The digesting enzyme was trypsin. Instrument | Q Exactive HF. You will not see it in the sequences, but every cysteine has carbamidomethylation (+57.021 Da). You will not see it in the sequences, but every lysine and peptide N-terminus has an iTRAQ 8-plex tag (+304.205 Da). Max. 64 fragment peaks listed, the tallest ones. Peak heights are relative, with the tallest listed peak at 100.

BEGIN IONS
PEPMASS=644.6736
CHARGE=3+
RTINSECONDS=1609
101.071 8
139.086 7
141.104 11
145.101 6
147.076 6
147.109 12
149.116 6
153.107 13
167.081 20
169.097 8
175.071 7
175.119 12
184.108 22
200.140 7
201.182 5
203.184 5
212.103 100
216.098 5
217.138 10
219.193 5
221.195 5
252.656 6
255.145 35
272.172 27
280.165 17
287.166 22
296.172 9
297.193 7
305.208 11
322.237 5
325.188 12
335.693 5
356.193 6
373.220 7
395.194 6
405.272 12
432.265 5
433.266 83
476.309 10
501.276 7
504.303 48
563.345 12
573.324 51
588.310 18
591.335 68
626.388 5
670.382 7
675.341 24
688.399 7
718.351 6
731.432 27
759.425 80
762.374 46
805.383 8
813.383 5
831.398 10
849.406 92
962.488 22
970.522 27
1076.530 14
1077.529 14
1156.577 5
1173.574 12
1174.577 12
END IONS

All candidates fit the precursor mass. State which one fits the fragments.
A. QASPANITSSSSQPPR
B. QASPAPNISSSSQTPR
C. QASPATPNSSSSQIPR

Option B, QASPAPNISSSSQTPR. Matched b and y fragment ions: 8 for A, 17 for B and 8 for C.

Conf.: almost certain
Peaks accounted for: 212.10 internal-PN, 849.41 y8, 433.27 b1, 759.43 b5, 591.34 b3, 573.32 b3-H2O, 504.30 b2, 762.37 y7, 255.15 y2-NH3, 272.17 y2, 731.43 a5, 970.52 b7, 675.34 y6, 962.49 y9, 184.11 internal-PN-CO, 588.31 y5, 1077.53 y10 isotope, 1076.53 y10, 563.35 a3, 1174.58 y11 isotope, 175.12 y1, 405.27 a1, 325.19 internal-PNI, 1173.57 y11, 831.40 y8-H2O, 476.31 a2, 101.07 imm Q, 169.10 internal-PA, 670.38 b4-H2O, 373.22 y3, 501.28 y4, 688.40 b4, 175.07 internal-SS, 356.19 y3-NH3, 147.08 internal-SS-CO, 216.10 internal-SQ